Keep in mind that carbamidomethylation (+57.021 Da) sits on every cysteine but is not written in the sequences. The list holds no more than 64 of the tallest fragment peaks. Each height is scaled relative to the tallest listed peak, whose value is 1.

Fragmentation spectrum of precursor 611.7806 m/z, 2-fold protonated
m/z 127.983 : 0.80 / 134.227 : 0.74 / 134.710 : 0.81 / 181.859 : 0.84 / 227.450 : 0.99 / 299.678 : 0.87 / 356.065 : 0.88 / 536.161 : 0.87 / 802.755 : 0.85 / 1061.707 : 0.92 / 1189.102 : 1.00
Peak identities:
b5 536.161
Putative peptide: MSSDDNRIER
P(correct): 0.60
Alternative assignments: anything else (0.40)
Observed mass: 1221.547 Da

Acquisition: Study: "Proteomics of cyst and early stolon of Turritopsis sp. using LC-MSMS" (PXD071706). Experimental condition: organism: Turritopsis sp; material: cyst; treatment: mechanical injury. Cleaved with trypsin. Spectra from LTQ Orbitrap, fragmentation method HCD.